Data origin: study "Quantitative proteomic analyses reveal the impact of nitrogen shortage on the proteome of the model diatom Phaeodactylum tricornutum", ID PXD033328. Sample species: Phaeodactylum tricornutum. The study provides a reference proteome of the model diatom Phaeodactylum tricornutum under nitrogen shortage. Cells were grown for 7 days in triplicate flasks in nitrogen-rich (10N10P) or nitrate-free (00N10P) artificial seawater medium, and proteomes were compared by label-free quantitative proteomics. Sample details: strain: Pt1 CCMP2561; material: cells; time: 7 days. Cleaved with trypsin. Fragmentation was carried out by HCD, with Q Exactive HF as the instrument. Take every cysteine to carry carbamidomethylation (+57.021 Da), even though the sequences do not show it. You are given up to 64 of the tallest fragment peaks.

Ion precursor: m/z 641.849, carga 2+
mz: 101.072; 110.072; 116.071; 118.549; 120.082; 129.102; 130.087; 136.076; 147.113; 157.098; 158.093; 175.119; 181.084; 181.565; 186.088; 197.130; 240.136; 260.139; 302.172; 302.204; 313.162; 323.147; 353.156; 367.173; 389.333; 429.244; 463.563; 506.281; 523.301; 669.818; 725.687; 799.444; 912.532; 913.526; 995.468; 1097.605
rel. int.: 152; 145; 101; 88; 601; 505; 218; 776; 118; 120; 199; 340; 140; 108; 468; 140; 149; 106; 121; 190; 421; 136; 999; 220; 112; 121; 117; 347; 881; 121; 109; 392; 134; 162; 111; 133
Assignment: NAGQIYIPPGPR [0.90]
Modified residues: none
Chemical formula: C58H91N17O16
Theoretical neutral mass: 1281.6830 Da
Share of listed intensity explained: 52%
Bonds covered: 5 of 11
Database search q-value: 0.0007
Protein match: ABC transporter domain-containing protein (PHATRDRAFT_41857, B7FUW2)
Location: 298-309
Precursor neutral mass: 1281.683 Da
Order taken from the database: N1-A2, G3-Q4, Y6-I7, P8-P11
Peak identities:
* 353.16 = b4-18
* 523.30 = y5
* 136.08 = Y immonium
* 186.09 = b2
* 799.44 = y7
* 506.28 = y5-17
* 175.12 = y1
* 158.09 = a2
* 101.07 = Q immonium
* 912.53 = y8
* 1097.61 = y10